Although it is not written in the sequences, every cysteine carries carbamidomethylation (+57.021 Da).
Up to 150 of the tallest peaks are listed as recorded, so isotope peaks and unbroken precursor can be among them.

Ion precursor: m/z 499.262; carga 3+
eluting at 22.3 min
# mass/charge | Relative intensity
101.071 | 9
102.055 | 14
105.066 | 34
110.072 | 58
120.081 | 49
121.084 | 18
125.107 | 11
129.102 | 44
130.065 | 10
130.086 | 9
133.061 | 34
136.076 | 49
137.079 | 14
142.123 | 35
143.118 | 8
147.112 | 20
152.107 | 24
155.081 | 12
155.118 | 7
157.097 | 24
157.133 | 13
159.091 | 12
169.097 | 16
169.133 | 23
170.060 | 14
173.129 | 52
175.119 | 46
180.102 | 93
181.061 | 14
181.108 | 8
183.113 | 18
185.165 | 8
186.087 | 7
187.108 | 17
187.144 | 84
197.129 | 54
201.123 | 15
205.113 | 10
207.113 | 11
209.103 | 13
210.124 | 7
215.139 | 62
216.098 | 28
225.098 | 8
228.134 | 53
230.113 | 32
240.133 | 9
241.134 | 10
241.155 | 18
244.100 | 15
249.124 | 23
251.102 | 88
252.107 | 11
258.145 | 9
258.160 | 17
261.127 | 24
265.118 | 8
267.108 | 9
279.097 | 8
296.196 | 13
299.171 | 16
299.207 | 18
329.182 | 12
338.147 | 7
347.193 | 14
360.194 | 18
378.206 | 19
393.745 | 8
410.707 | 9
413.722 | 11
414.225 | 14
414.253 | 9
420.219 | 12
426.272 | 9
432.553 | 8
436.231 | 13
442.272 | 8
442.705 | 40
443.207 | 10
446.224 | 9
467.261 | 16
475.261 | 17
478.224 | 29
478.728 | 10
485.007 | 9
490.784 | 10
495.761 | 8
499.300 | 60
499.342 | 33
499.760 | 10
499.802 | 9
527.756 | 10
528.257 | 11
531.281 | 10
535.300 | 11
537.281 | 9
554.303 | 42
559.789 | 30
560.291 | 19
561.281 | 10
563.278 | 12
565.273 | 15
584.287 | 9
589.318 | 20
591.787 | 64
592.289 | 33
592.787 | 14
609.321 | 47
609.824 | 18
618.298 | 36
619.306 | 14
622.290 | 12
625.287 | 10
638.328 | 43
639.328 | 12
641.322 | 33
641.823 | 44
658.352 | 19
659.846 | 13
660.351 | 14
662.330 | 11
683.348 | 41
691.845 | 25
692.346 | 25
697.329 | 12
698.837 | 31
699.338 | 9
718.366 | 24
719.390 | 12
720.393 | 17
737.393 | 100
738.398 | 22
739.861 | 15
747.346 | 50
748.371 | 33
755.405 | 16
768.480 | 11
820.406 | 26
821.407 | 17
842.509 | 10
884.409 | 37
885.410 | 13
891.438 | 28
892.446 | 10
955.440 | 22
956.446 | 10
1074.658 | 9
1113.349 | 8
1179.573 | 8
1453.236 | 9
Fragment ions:
y1 +R: 175.119
y5: 561.281
y6 +G: 618.298
y7 +E: 747.346
y8 +H: 884.409
y8++: 442.705
y9 +A: 955.440
y9++: 478.224
y10++ +V: 527.756
y11++ +A: 563.278
y12++ +G: 591.787
y13++ +V: 641.322
y14++ +T: 691.845
b2 +LT: 215.139
b12: 1179.573
y6-CH4SO: 554.303
y7-CH4SO: 683.348
y8-CH4SO: 820.406
y8-CH4SO++: 410.707
y9-CH4SO: 891.438
y9-CH4SO++: 446.224
y10-CH4SO++: 495.761
y11-CH4SO++: 531.281
y12-CH4SO++: 559.789
y13-CH4SO++: 609.321
y14-CH4SO++: 659.846
b2-H2O: 197.129
b3-H2O: 296.196
a2: 187.144
VGA internal: 228.134
TVG-H2O internal: 240.133
TVG internal: 258.145
GAVA internal: 299.171
TVGA internal: 329.182
AHE internal: 338.147
imm. E: 102.055
imm. H: 110.072
y8++ isotope: 443.207
y9++ isotope: 478.728
y10++ isotope: 528.257
y12-CH4SO++ isotope: 560.291
y12++ isotope: 592.289
y12++ 2nd isotope: 592.787
y13-CH4SO++ isotope: 609.824
y6 isotope: 619.306
y13++ isotope: 641.823
y14-CH4SO++ isotope: 660.351
y14++ isotope: 692.346
y8-CH4SO isotope: 821.407
y8 isotope: 885.410
y9-CH4SO isotope: 892.446
y9 isotope: 956.446
Proposed sequence: LTVGAVAHEGPM(ox)AAR - 99%
Elemental formula: C63H106N20O20S
Explained intensity: 41%
Bond coverage: 12 of 14
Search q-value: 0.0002
Source protein: Dihydroorotase (pyrC, P9WHL3)
Protein's organism: Mycobacterium tuberculosis
Observed mass: 1494.764 Da
Stretches of unproven order: P11-M12

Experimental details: Species in the dataset: Homo sapiens and Mycobacterium tuberculosis H37Rv. Experimental condition: material: exhaled breath condensate; extract: total protein, trypsin digest. The protein sample was treated with trypsin for digestion. MS instrument: Q Exactive HF-X.